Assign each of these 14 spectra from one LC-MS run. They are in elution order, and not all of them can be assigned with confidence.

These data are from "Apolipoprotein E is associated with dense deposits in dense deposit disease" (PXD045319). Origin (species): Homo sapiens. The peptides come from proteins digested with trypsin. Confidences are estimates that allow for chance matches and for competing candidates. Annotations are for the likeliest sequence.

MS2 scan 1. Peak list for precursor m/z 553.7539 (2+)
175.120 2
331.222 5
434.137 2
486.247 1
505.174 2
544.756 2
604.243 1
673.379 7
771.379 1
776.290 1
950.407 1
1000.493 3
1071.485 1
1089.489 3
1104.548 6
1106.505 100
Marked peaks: 175.120 y1 | 331.222 y2 | 673.379 y6 | 434.137 b3 | 505.174 b4 | 604.243 b5 | 776.290 b7 | 486.247 y4-NH3 | 771.379 y7-NH3 | 544.756 p-H2O^2 | 1106.505 p
Leading candidate: [+57.0215]-C[+57.0215]TDAVGDRR
Estimated confidence: medium, 70%

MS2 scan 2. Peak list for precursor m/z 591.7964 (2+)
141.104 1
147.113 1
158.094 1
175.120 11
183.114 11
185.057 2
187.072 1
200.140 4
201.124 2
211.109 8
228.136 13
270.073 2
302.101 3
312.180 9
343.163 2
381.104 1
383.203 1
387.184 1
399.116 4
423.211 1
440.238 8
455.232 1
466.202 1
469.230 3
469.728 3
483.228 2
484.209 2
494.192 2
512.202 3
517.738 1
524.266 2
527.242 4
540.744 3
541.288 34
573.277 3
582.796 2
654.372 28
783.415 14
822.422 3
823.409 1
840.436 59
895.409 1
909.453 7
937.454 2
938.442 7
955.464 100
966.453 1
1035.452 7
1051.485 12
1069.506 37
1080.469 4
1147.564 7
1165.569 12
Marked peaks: 175.120 y1 | 312.180 y2 | 440.238 y3 | 541.288 y4 | 654.372 y5 | 783.415 y6 | 840.436 y7 | 955.464 y8 | 1069.506 y9 | 228.136 b2 | 343.163 b3 | 158.094 y1-NH3 | 423.211 y3-NH3 | 383.203 y6-H2O^2 | 822.422 y7-H2O | 823.409 y7-NH3 | 937.454 y8-H2O | 938.442 y8-NH3 | 469.230 y8-H2O^2 | 469.728 y8-NH3^2 | 211.109 b2-NH3 | 512.202 b5-NH3 | 200.140 a2 | 582.796 p-H2O^2 | 187.072 int GE | 302.101 int N[+0.9840]GE
Leading candidate: LNN[+0.9840]GEITQHR
Estimated confidence: high, 99%

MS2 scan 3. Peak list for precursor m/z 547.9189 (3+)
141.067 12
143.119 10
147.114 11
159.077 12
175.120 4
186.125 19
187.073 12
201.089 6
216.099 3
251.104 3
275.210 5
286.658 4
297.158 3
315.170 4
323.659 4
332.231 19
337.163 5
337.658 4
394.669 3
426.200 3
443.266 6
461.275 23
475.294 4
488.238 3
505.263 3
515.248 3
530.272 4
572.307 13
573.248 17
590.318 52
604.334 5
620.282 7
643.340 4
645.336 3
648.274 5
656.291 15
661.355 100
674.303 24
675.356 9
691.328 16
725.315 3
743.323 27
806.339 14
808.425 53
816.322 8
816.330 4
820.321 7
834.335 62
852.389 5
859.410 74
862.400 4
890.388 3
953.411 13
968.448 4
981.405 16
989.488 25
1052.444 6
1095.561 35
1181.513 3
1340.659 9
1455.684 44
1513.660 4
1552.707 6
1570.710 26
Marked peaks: 147.114 y1 | 275.210 y2 | 332.231 y3 | 461.275 y4 | 590.318 y5 | 661.355 y6 | 808.425 y7 | 968.448 y8 | 1340.659 y11 | 1455.684 y12 | 1570.710 y13 | 187.073 b2 | 674.303 b6 | 337.658 b6^2 | 834.335 b7 | 981.405 b8 | 1052.444 b9 | 443.266 y4-H2O | 572.307 y5-H2O | 286.658 y5-H2O^2 | 643.340 y6-H2O | 1181.513 y10-NH3 | 1552.707 y13-H2O | 426.200 b4-H2O | 656.291 b6-H2O | 816.322 b7-H2O | 159.077 a2 | 806.339 a7 | 953.411 a8 | 186.125 int GK | 201.089 int AE | 297.158 int EGK-H2O | 315.170 int EGK | 488.238 int DK[+14.0157]ET
Leading candidate: ADDK[+14.0157]ETC[+57.0215]FAEEGKK
Estimated confidence: medium, 80%

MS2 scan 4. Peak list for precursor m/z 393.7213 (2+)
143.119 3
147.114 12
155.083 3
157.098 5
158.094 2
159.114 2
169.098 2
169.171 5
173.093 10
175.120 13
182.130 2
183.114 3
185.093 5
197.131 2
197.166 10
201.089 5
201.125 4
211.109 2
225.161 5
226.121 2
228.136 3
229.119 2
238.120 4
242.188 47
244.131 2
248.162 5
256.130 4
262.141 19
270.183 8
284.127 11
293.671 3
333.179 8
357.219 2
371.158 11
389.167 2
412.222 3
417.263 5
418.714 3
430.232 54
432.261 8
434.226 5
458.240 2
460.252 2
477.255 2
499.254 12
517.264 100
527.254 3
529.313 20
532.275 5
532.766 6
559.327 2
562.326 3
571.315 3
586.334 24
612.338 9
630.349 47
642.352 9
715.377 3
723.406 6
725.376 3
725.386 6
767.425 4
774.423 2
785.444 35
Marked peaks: 147.114 y1 | 262.141 y2 | 333.179 y3 | 430.232 y4 | 517.264 y5 | 630.349 y6 | 157.098 b1 | 270.183 b2 | 357.219 b3 | 244.131 y2-H2O | 412.222 y4-H2O | 499.254 y5-H2O | 612.338 y6-H2O | 242.188 a2 | 169.098 int PA | 183.114 int LS-H2O | 185.093 int SP | 201.125 int LS | 238.120 int SPA-H2O | 256.130 int SPA | 284.127 int PAD | 371.158 int SPAD
Leading candidate: [+57.0215]-VLSPADK
Estimated confidence: fairly high, 90%

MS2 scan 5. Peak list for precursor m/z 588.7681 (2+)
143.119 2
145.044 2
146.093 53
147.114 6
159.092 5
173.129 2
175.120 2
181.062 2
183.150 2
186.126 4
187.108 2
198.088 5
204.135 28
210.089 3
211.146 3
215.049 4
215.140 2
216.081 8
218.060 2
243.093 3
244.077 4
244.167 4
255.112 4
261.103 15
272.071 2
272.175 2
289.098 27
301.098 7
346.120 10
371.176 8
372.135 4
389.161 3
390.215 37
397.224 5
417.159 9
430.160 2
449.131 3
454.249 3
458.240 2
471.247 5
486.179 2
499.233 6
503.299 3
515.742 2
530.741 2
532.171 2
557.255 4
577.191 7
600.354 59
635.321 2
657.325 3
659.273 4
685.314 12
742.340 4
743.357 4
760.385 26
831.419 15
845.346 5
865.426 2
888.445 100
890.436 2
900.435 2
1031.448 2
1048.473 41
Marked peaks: 147.114 y1 | 204.135 y2 | 390.215 y3 | 503.299 y4 | 600.354 y5 | 760.385 y6 | 831.419 y7 | 888.445 y8 | 1048.473 y9 | 289.098 b2 | 346.120 b3 | 417.159 b4 | 577.191 b5 | 186.126 y2-H2O | 187.108 y2-NH3 | 743.357 y6-NH3 | 1031.448 y9-NH3 | 261.103 a2 | 389.161 a4 | 183.150 int PL-CO | 211.146 int PL | 218.060 int C[+57.0215]G | 371.176 int C[+57.0215]PL | 397.224 int PLW | 449.131 int C[+57.0215]GAC[+57.0215] | 454.249 int PLWG | 557.255 int C[+57.0215]PLW | 159.092 imm(W)
Leading candidate: [+57.0215]-AC[+57.0215]GAC[+57.0215]PLWGK
Estimated confidence: fairly high, 85%

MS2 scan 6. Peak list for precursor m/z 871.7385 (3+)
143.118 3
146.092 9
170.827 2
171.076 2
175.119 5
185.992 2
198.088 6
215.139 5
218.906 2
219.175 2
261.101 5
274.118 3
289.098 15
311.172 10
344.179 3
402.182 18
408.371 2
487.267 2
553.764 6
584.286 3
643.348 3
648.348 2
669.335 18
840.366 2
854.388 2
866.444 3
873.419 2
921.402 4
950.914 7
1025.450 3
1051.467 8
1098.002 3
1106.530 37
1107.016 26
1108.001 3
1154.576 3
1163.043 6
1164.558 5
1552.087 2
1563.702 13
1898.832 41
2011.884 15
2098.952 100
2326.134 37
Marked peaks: 175.119 y1 | 1106.530 y9 | 553.764 y9^2 | 1563.702 y13 | 921.402 y15^2 | 1898.832 y16 | 2011.884 y17 | 2098.952 y18 | 289.098 b2 | 402.182 b3 | 1163.043 b20^2 | 1098.002 y19-NH3^2 | 584.286 b5-H2O | 261.101 a2
Leading candidate: [+57.0215]-AC[+57.0215]LISLGYDVENDRQGEAEFNR
Estimated confidence: very low, 35%

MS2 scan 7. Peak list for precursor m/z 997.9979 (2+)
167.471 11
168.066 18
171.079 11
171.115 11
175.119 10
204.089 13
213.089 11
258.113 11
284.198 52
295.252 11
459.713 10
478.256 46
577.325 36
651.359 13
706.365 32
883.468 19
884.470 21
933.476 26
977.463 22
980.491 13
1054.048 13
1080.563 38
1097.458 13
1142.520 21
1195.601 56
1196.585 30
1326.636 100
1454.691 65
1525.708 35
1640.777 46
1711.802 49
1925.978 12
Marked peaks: 478.256 y4 | 577.325 y5 | 706.365 y6 | 933.476 y8 | 1080.563 y9 | 1195.601 y10 | 1326.636 y11 | 1454.691 y12 | 1525.708 y13 | 171.115 b2 | 284.198 b3 | 651.359 b7-NH3
Leading candidate: LGIANAQMDFQVEVTTEK with an M+1 precursor
Estimated confidence: fairly high, 90%
Not ruled out: LGIAN[+0.9840]AQMDFQVEVTTEK (very low, 10%)
The extra dalton could be deamidation or an isotope peak.

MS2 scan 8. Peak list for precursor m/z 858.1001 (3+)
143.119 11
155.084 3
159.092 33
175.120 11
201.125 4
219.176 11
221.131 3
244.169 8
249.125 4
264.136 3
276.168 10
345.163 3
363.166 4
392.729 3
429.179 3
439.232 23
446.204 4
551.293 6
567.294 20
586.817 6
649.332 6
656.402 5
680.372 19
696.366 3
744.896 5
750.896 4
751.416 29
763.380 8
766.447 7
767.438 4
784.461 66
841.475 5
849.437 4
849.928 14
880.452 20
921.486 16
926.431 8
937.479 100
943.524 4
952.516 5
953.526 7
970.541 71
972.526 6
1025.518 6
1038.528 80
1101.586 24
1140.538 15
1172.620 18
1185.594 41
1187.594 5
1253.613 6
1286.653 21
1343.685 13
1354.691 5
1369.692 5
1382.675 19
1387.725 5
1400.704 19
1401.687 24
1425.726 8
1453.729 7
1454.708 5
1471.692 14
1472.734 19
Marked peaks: 175.120 y1 | 276.168 y2 | 439.232 y3 | 567.294 y4 | 680.372 y5 | 751.416 y6 | 880.452 y7 | 937.479 y8 | 1038.528 y9 | 1185.594 y10 | 1343.685 y12 | 1400.704 y13 | 656.402 b6 | 784.461 b7 | 392.729 b7^2 | 970.541 b8 | 1101.586 b9 | 551.293 b9^2 | 1172.620 b10 | 586.817 b10^2 | 1286.653 b12 | 1387.725 b13 | 1382.675 y13-H2O | 1453.729 y14-H2O | 1454.708 y14-NH3 | 766.447 b7-H2O | 767.438 b7-NH3 | 952.516 b8-H2O | 953.526 b8-NH3 | 1369.692 b13-H2O | 1140.538 b21-NH3^2 | 201.125 int SL | 221.131 int TF-CO | 249.125 int TF | 363.166 int GGTF | 159.092 imm(W)
Leading candidate: EAIK[+14.0157]SLQWMAGGTFTGEALQYTR
Estimated confidence: medium, 70%
Not ruled out: E[+14.0157]AIKSLQWMAGGTFTGEALQYTR (very low, 15%)
The site of the modification is ambiguous.

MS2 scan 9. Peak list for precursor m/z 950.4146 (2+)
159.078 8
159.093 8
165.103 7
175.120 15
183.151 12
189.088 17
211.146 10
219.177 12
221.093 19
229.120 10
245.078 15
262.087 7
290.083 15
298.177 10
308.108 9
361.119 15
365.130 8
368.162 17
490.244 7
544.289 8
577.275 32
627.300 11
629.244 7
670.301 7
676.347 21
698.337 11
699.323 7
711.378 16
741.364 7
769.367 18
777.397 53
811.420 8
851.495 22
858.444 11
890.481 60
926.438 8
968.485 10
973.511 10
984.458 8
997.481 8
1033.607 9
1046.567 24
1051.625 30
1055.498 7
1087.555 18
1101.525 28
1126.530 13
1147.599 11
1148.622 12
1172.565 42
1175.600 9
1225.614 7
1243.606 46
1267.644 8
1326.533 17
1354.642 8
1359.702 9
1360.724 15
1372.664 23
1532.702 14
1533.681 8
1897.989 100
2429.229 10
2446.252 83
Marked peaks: 711.378 y6 | 858.444 y7 | 1101.525 y9 | 1172.565 y10 | 1243.606 y11 | 1372.664 y12 | 1532.702 y13 | 221.093 b2 | 368.162 b3 | 1326.533 b11 | 229.120 y2-H2O | 968.485 y8-H2O | 1225.614 y11-H2O | 1354.642 y12-H2O | 361.119 int C[+57.0215]EA | 365.130 int GFC[+57.0215]
Leading candidate: YGFC[+57.0215]EAADQFHVLDEV
Estimated confidence: high, 99%

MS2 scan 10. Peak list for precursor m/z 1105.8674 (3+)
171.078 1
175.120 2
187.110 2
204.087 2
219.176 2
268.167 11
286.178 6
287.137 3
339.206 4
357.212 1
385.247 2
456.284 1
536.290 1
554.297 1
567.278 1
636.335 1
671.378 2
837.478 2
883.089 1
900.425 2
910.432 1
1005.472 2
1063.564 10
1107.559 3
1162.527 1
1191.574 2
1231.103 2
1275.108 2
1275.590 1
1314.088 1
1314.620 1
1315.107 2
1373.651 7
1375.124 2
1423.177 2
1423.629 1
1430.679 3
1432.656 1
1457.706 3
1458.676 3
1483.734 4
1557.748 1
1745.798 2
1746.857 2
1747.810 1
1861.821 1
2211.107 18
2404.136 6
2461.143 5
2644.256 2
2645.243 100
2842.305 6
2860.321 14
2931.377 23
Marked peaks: 175.120 y1 | 837.478 y6 | 1063.564 y8 | 1483.734 y11 | 2404.136 y19 | 2461.143 y20 | 2645.243 y22 | 1373.651 y23^2 | 2860.321 y24 | 1430.679 y24^2 | 2931.377 y25 | 187.110 b2 | 286.178 b3 | 385.247 b4 | 456.284 b5 | 671.378 b7 | 1314.620 y22-NH3^2 | 2842.305 y24-H2O | 268.167 b3-H2O | 287.137 int ANT | 567.278 int PSGPVE
Leading candidate: VSVVANTPSGPVEAFDFDEYQPEMLEK[+14.0157]FR
Estimated confidence: very low, 30%
Not ruled out: VSVVANTPSGPVEAFDFDEYQPEMLE[+14.0157]KFR (very low, 5%)
The site of the modification is ambiguous.

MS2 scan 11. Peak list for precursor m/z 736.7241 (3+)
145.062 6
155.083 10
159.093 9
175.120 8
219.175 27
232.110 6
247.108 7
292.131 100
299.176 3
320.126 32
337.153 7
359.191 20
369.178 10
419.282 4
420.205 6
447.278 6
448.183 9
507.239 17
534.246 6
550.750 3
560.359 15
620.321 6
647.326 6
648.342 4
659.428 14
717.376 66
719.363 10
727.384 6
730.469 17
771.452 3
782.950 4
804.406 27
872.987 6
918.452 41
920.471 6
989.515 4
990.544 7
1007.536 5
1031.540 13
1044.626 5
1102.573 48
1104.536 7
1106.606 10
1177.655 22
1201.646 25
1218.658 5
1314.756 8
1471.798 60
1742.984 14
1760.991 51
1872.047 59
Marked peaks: 175.120 y1 | 420.205 y4 | 507.239 y5 | 620.321 y6 | 717.376 y7 | 359.191 y7^2 | 804.406 y8 | 918.452 y9 | 1031.540 y10 | 1102.573 y11 | 1201.646 y12 | 1760.991 y17 | 320.126 b2 | 448.183 b3 | 1007.536 b8 | 1106.606 b9 | 1742.984 y17-H2O | 145.062 a1 | 292.131 a2 | 447.278 int PVLH | 560.359 int PVLHL | 659.428 int PVLHLV
Leading candidate: [+57.0215]-DFQPVLHLVALNSPLSGGMR
Estimated confidence: medium, 70%

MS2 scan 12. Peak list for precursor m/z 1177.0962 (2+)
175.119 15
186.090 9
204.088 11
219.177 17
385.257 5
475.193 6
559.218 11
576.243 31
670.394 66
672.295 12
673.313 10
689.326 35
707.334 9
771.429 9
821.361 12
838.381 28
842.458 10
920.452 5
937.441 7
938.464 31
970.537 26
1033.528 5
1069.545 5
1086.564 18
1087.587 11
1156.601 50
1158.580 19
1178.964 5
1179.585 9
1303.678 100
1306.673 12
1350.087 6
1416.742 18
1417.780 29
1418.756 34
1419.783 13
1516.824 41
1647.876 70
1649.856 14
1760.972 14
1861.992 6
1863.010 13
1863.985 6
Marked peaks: 175.119 y1 | 385.257 y3 | 670.394 y6 | 771.429 y7 | 842.458 y8 | 970.537 y9 | 1156.601 y11 | 1303.678 y12 | 1416.742 y13 | 186.090 b2 | 707.334 b7 | 838.381 b8 | 937.441 b9 | 475.193 b5-H2O | 576.243 b6-H2O | 689.326 b7-H2O | 1179.585 b11-H2O
Leading candidate: [+57.0215]-GAGSYTIMVLFADQATPTSPIR
Estimated confidence: low, 60%

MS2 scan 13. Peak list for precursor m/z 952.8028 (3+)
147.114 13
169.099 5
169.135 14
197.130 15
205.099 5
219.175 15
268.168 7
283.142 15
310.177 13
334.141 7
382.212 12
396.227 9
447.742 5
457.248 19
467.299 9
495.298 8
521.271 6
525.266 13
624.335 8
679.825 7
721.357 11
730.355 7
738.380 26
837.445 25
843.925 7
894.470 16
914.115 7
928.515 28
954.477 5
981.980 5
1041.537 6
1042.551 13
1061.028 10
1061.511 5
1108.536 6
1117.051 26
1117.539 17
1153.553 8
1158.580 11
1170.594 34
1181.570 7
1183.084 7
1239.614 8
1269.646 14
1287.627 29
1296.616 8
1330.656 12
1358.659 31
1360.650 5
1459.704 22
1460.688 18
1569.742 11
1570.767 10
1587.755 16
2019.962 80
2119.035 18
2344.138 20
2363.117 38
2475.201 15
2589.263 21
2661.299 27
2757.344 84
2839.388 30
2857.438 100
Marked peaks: 147.114 y1 | 310.177 y2 | 457.248 y3 | 928.515 y7 | 1158.580 y9 | 1287.627 y10 | 1358.659 y11 | 679.825 y11^2 | 1459.704 y12 | 730.355 y12^2 | 1587.755 y13 | 843.925 y14^2 | 981.980 y16^2 | 2019.962 y17 | 2119.035 y18 | 1117.051 y19^2 | 1181.570 y20^2 | 2475.201 y21 | 2589.263 y22 | 1330.656 y23^2 | 2757.344 y24 | 197.130 b2 | 268.168 b3 | 382.212 b4 | 495.298 b5 | 624.335 b6 | 738.380 b7 | 837.445 b8 | 894.470 b9 | 1041.537 b10 | 1170.594 b11 | 1269.646 b12 | 1569.742 y13-H2O | 1570.767 y13-NH3 | 1108.536 y19-NH3^2 | 2344.138 y20-H2O | 721.357 b7-NH3 | 1153.553 b11-NH3 | 169.135 a2 | 467.299 a5 | 169.099 int PA | 205.099 int GF | 283.142 int PAN | 334.141 int GFE | 396.227 int PANL
Leading candidate: VPANLENVGFEVQTAEDDLK[+14.0157]TDFYK
Estimated confidence: medium, 75%
Not ruled out: VPANLENVGFEVQTAEDDLKTD[+14.0157]FYK (very low, 10%)
The site of the modification is ambiguous.

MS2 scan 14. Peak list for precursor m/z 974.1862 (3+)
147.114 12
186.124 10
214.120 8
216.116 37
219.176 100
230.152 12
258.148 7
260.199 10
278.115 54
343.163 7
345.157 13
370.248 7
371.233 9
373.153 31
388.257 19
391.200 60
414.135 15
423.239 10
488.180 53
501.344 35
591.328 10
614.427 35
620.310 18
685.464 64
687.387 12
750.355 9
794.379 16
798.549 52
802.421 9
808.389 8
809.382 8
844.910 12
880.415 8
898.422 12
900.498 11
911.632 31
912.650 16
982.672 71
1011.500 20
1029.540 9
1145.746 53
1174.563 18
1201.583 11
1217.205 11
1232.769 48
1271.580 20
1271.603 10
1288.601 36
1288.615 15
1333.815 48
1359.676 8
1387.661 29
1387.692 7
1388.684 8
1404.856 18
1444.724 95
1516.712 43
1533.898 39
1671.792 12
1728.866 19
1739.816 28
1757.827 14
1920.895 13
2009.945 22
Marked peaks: 147.114 y1 | 260.199 y2 | 388.257 y3 | 501.344 y4 | 614.427 y5 | 685.464 y6 | 798.549 y7 | 911.632 y8 | 982.672 y9 | 1145.746 y10 | 1232.769 y11 | 1333.815 y12 | 1404.856 y13 | 1533.898 y14 | 1217.205 y22^2 | 373.153 b2 | 488.180 b3 | 898.422 b7 | 1011.500 b8 | 1174.563 b9 | 1288.601 b10 | 1387.661 b11 | 1516.712 b12 | 794.379 b13^2 | 844.910 b14^2 | 2009.945 b17 | 370.248 y3-H2O | 371.233 y3-NH3 | 1271.580 b10-NH3 | 750.355 b12-NH3^2 | 1671.792 b14-NH3 | 1757.827 b15-H2O | 1920.895 b16-H2O | 216.116 a1 | 345.157 a2 | 1359.676 a11 | 186.124 int GK | 214.120 int NV | 278.115 int YN | 343.163 int NVE | 391.200 int LYN | 687.387 int PGKQLY
Leading candidate: [+57.0215]-WEDPGKQLYNVEATSYALLALLQLK
Estimated confidence: very low, 35%
Not ruled out: WE[+57.0215]DPGKQLYNVEATSYALLALLQLK (very low, 25%)
The site of the modification is ambiguous.